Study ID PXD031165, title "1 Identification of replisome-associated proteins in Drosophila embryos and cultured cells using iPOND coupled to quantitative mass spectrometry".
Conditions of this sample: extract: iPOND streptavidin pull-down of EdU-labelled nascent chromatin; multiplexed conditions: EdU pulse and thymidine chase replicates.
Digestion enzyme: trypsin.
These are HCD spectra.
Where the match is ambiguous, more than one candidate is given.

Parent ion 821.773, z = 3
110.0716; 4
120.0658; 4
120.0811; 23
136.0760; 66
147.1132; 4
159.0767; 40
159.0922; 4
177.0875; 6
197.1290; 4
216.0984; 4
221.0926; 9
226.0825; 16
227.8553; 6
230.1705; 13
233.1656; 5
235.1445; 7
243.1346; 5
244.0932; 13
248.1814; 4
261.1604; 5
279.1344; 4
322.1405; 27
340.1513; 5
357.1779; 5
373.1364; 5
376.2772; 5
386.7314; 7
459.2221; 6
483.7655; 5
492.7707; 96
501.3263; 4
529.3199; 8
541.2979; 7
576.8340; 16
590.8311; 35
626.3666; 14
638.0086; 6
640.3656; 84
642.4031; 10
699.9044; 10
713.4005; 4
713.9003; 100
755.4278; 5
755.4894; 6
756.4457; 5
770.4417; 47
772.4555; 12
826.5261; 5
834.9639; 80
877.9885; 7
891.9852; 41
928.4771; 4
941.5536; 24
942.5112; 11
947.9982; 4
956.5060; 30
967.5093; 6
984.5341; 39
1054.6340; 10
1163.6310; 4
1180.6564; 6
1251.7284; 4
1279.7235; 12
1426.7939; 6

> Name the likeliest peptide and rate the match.
[+229.1629]-SAIRDPDPVVFLENELVYGT
Certainty: very strong, 99%

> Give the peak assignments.
y1 (120.0658) | y2 (177.0875) | y3 (340.1513) | b3 (501.3263) | b5 (772.4555) | b5 2+ (386.7314) | b7 (984.5341) | b7 2+ (492.7707) | b8 2+ (541.2979) | b9 (1180.6564) | b9 2+ (590.8311) | b10 (1279.7235) | b10 2+ (640.3656) | b11 (1426.7939) | b11 2+ (713.9003) | b12 2+ (770.4417) | b13 2+ (834.9639) | b14 2+ (891.9852) | b15 2+ (956.5060) | y2-H2O (159.0767) | y3-H2O (322.1405) | b5-NH3 (755.4278) | b7-NH3 (967.5093) | b7-H2O 2+ (483.7655) | b9-NH3 (1163.6310) | b15-NH3 2+ (947.9982) | a10 (1251.7284) | internal-PV (197.1290) | internal-EN-CO (216.0984) | internal-YG (221.0926) | internal-EN-H2O (226.0825) | internal-FL-CO (233.1656) | internal-LE (243.1346) | internal-EN (244.0932) | internal-FL (261.1604) | internal-LEN (357.1779) | internal-ENE (373.1364) | F immonium (120.0811) | Y immonium (136.0760) | whole tag (230.1705)